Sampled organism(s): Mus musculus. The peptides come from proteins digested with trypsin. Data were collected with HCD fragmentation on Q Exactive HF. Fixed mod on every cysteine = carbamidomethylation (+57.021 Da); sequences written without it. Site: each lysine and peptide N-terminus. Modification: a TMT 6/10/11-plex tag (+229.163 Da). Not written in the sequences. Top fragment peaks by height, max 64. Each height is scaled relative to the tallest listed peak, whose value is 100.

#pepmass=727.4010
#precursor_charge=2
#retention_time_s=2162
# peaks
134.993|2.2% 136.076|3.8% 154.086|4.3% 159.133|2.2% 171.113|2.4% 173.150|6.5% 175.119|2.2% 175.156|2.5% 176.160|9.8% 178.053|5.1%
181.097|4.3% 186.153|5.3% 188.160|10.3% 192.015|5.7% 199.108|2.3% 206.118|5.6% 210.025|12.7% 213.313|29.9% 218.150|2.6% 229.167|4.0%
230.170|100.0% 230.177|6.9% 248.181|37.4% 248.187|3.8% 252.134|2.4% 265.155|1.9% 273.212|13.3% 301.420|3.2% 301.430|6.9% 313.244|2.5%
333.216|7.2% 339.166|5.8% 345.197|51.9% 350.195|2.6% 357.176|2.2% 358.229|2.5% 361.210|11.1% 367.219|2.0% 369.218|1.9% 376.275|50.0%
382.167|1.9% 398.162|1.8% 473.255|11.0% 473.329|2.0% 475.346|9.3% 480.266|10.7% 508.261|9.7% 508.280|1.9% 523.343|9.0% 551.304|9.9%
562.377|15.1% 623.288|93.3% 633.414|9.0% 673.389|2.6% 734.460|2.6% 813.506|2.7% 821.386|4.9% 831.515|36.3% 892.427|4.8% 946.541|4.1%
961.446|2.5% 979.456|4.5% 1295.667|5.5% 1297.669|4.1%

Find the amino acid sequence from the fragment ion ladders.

The precursor at m/z 727.4010, charge 2+, has a neutral mass of 1452.787 Da.

The y ladder begins at 19.018 (water plus a proton) and is read from the C-terminus:
y1 376.275: +357.257 = K(+229.16)
y2 475.346: +99.071 = V
y3 562.377: +87.031 = S
y4 633.414: +71.037 = A
y5 734.460: +101.046 = T
y6 831.515: +97.055 = P
y7 946.541: +115.026 = a mass that would fit D
From the final y ion to the full peptide (MH+): 507.25 = a gap consistent with D + Y, or F + M, or M + M(+15.99), after taking off the terminal +229.16

b ladder, starting at 1.007 for a proton, read from the N-terminus:
b1 345.197: +344.190 = D with the terminal +229.16
b2 508.261: +163.064 = Y
b3 623.288: +115.027 = a mass that would fit D
b5 821.386: +198.098 = a gap consistent with P + T
b6 892.427: +71.041 = A
b7 979.456: +87.029 = S
Spacing between the final b ion and MH+ minus water: 456.33 = a gap consistent with K(+229.16) + V

What the steps support is DY[115.027]PTASVK; they leave the rest open.

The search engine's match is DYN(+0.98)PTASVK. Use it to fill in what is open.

115.027 = N(+0.98) (calculated 115.027)
The whole peptide comes to 1452.787 Da, against 1452.787 measured.

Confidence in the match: secure, 99%
Annotated peaks: 230.170 intact tag; 623.288 b3; 345.197 b1; 376.275 y1; 831.515 y6; 562.377 y3; 480.266 a2; 508.261 b2; 475.346 y2; 633.414 y4; 821.386 b5; 892.427 b6; 979.456 b7; 181.097 PT-H2O internal; 946.541 y7; 136.076 Y immonium; 813.506 y6-H2O; 734.460 y5; 961.446 b7-H2O; 171.113 PT-CO internal; 199.108 PT internal; 357.176 PTAS internal